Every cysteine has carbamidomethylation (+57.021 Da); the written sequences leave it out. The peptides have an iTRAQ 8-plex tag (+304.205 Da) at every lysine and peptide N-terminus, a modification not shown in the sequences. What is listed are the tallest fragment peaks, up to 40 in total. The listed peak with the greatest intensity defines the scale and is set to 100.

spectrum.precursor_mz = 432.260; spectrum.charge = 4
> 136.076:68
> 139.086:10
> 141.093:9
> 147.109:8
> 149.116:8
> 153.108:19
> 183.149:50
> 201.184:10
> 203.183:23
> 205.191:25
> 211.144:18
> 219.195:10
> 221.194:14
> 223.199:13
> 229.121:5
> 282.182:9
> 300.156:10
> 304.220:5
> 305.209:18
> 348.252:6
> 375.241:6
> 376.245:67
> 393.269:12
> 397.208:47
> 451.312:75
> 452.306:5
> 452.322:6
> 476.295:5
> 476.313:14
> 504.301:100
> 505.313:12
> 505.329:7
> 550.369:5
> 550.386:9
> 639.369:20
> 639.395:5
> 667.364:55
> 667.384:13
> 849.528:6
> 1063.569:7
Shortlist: {"AQYPIADLVK": 0.99}
Modified residues: only the fixed ones
Matched intensity: 56%
Cleavages seen: 7 of 9
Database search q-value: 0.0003
Source protein: proton-translocating NAD(P)(+) transhydrogenase (NNT, A0ABI7ZK95)
Taxon: Felis catus
Ions assigned: 136.08 imm. Y, 305.21 whole tag, 348.25 a1, 376.25 b1, 451.31 y1, 476.31 a2, 504.30 b2, 550.39 y2, 639.37 a3, 667.36 b3, 667.38 y9-NH3²⁺, 849.53 y5, 1063.57 b7

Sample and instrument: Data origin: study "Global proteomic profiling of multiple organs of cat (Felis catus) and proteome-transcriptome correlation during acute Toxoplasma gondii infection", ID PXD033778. The material is from Felis catus. Experimental condition: time: 7 days post-infection. Proteins were digested with trypsin. Spectrometer: TripleTOF 5600.